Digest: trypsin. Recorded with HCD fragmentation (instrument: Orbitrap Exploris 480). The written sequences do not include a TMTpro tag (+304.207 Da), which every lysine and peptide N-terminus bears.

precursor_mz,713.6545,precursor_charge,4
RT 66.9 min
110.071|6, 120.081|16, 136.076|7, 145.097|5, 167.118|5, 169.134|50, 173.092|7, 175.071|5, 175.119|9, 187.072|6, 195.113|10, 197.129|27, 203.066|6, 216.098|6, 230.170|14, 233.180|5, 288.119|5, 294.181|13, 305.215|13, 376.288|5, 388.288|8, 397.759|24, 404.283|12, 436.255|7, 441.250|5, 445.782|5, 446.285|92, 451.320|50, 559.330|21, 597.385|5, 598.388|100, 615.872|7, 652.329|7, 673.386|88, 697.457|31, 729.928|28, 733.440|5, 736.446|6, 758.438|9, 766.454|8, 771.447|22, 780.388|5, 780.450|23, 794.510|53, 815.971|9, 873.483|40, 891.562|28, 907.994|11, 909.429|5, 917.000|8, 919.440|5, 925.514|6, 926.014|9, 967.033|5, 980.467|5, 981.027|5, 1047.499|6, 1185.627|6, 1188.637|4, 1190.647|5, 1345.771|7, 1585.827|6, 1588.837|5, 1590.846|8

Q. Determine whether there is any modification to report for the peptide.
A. Modifications to report: none.

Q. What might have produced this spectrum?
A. VSLERLDLDLTADSQPPVFK
Confidence: confident
Runners-up: none in contention

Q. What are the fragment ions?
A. 451.32 [y1]; 598.39 [y2]; 697.46 [y3]; 794.51 [y4]; 397.76 [y4 2+]; 891.56 [y5]; 446.29 [y5 2+]; 404.28 [b1]; 733.44 [b4]; 559.33 [b7 2+]; 615.87 [b8 2+]; 1345.77 [b9]; 673.39 [b9 2+]; 729.93 [b10 2+]; 780.45 [b11 2+]; 815.97 [b12 2+]; 873.48 [b13 2+]; 917.00 [b14 2+]; 981.03 [b15 2+]; 771.45 [b11-H2O 2+]; 907.99 [b14-H2O 2+]; 376.29 [a1]; 145.10 [internal-TA-CO]; 167.12 [internal-PP-CO]; 169.13 [internal-PV-CO]; 173.09 [internal-TA]; 175.07 [internal-DS-CO]; 187.07 [internal-AD]; 195.11 [internal-PP]; 197.13 [internal-PV]; 203.07 [internal-DS]; 216.10 [internal-SQ]; 288.12 [internal-TAD]; 294.18 [internal-PPV]; 441.25 [internal-PPVF]; 120.08 [F immonium]; 305.22 [tag ion]